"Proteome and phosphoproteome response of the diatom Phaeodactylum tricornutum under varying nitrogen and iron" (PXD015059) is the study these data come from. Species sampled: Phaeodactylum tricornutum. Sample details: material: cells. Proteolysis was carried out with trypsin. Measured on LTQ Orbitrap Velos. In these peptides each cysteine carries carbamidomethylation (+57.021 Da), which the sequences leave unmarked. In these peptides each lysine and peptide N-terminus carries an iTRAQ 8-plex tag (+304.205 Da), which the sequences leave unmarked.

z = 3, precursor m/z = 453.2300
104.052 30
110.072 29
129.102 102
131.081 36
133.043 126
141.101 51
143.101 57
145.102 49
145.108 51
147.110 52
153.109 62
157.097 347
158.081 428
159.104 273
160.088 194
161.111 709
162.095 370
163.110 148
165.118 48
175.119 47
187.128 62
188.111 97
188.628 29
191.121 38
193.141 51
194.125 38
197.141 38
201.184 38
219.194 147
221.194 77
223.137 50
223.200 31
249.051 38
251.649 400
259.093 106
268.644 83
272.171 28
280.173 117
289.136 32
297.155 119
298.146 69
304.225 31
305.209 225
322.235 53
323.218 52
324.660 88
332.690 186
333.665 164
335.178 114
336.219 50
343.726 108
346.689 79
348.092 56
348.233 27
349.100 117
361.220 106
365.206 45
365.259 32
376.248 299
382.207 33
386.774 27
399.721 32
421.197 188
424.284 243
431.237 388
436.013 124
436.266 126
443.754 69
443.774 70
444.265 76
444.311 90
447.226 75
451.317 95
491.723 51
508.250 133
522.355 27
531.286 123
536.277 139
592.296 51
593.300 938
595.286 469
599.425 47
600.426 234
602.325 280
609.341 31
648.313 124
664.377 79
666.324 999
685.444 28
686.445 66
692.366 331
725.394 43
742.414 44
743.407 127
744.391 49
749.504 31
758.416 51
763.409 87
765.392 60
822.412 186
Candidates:
  ACGVASM(+15.99)SVR: 99%
Theoretical neutral mass: 1356.6797 Da
Protein: Carbohydrate kinase PfkB domain-containing protein (PTTT1_LOCUS43447, A0A8J9TVS5)
Protein positions: 48-57
Measured neutral mass: 1356.668 Da
Residues the ladder does not order: S8-V9
Peak identities:
m/z 175.119: y1
m/z 361.220: y3
m/z 508.250: y4
m/z 595.286: y5
m/z 298.146: y5++
m/z 666.324: y6
m/z 333.665: y6++
m/z 765.392: y7
m/z 822.412: y8
m/z 491.723: y9++
m/z 376.248: b1
m/z 536.277: b2
m/z 593.300: b3
m/z 692.366: b4
m/z 763.409: b5
m/z 531.286: y5-CH4SO
m/z 289.136: y5-H2O++
m/z 602.325: y6-CH4SO
m/z 648.313: y6-H2O
m/z 324.660: y6-H2O++
m/z 758.416: y8-CH4SO
m/z 664.377: a4
m/z 447.226: p-H2O+++
m/z 104.052: immonium M
m/z 133.043: immonium C(cam)